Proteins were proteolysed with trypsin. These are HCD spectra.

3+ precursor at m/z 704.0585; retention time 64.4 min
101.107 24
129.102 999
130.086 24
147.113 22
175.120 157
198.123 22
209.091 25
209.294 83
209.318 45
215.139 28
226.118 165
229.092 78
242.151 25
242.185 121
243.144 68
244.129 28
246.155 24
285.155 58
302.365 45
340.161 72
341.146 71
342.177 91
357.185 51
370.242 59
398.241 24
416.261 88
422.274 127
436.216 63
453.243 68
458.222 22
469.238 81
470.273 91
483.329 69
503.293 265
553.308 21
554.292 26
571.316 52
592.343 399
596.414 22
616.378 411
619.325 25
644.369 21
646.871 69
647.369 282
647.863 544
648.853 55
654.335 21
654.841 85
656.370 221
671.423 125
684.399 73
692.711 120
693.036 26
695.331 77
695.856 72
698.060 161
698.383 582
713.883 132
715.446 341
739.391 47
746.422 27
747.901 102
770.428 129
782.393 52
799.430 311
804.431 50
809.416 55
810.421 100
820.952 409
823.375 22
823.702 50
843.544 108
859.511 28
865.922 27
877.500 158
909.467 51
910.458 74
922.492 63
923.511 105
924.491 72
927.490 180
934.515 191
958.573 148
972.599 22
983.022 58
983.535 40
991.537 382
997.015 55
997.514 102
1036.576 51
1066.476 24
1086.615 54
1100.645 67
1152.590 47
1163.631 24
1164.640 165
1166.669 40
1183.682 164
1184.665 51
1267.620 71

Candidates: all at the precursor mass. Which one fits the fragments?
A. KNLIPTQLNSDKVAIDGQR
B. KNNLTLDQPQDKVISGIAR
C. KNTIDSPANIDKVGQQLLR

Choose B, KNNLTLDQPQDKVISGIAR. How many b and y ions does each candidate match? 5 for A, 30 for B and 4 for C.

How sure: firm, 99%
Labelled peaks: 101.107 (a1); 175.120 (y1); 215.139 (internal-LT); 226.118 (b2-NH3); 229.092 (internal-NN); 242.151 (internal-GIA); 243.144 (b2); 244.129 (internal-DK); 246.155 (y2); 340.161 (b3-NH3); 341.146 (internal-DQP); 342.177 (internal-NNL); 357.185 (b3); 416.261 (y4); 422.274 (y8 2+); 453.243 (b4-NH3); 458.222 (internal-TLDQ); 469.238 (internal-PQDK); 470.273 (b4); 503.293 (y5); 553.308 (b5-H2O); 554.292 (b5-NH3); 571.316 (b5); 592.343 (y11 2+); 616.378 (y6); 647.369 (y12-H2O 2+); 647.863 (y12-NH3 2+); 656.370 (y12 2+); 684.399 (b6); 698.060 (prec-H2O 3+); 698.383 (prec-NH3 3+); 713.883 (y13 2+); 715.446 (y7); 739.391 (b13-NH3 2+); 747.901 (b13 2+); 770.428 (y14 2+); 782.393 (b7-NH3); 799.430 (b7); 804.431 (b14 2+); 820.952 (y15 2+); 843.544 (y8); 877.500 (y16 2+); 909.467 (b8-H2O); 910.458 (b8-NH3); 924.491 (b17-NH3 2+); 927.490 (b8); 934.515 (y17 2+); 958.573 (y9); 983.022 (y18-NH3 2+); 991.537 (y18 2+); 1086.615 (y10); 1152.590 (b10); 1166.669 (y11-NH3); 1183.682 (y11); 1267.620 (b11)
Likely interfering peptide: LKGAILTTM(ox)LATR [z=2] - 242.185 (b2); 370.242 (b4); 483.329 (b5); 596.414 (b6); 809.416 (y7)